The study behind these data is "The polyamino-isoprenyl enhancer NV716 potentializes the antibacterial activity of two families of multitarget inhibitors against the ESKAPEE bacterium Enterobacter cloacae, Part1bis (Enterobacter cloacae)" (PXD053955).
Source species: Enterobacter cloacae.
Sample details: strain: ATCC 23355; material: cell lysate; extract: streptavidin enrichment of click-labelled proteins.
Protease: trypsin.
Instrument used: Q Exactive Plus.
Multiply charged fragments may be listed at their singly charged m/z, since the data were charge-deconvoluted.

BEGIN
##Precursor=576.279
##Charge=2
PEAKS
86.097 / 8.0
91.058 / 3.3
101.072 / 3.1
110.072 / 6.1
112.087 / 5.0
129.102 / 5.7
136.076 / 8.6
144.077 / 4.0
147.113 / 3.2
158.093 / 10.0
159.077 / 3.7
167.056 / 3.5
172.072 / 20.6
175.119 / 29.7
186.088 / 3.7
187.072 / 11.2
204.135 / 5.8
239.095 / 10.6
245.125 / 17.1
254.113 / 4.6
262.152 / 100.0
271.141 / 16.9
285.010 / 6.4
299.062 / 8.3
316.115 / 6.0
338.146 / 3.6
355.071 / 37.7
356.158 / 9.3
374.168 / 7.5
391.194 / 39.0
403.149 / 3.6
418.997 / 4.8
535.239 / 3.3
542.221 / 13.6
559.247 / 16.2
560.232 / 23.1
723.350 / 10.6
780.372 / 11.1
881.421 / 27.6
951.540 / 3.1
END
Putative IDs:
1. NGVTGPC(cam)YVGK | secure
Formula: C49H78N14O16S
Calculated monoisotopic mass: 1150.5441 Da
Intensity explained: 23%
Backbone bonds with an ion: 6 of 10
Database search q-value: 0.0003
Peak identities: 129.102 is y1-H2O+, 136.076 is immonium Y, 144.077 is a2+, 147.113 is y1+, 172.072 is b2+, 204.135 is y2+, 254.113 is b3-NH3+, 271.141 is b3+, 723.350 is y6+, 780.372 is y7+, 881.421 is y8+